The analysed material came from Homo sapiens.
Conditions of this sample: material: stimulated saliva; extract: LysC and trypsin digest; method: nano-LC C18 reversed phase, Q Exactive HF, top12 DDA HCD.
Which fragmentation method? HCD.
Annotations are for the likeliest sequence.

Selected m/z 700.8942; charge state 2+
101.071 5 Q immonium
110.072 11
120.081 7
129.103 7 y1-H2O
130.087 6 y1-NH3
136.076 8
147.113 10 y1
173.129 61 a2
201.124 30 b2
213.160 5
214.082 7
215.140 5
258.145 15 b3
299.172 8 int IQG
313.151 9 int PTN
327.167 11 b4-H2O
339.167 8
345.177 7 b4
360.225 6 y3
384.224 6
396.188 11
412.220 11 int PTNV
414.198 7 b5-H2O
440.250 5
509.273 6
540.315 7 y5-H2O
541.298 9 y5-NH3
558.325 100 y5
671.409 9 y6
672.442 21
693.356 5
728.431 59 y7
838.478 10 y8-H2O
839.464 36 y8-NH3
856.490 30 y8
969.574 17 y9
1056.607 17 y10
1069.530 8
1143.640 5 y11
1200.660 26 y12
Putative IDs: {"SLGSSIQGLPTNVK": "confident, 99%"}
Mods: none
Molecular formula: C60H105N17O21
Calculated mass: 1399.7671 Da
Precursor error: +4.8 ppm
Protein match: Perilipin-3 (PLIN3, O60664)
Stretches of unproven order: S1-L2, P10-T11, N12-V13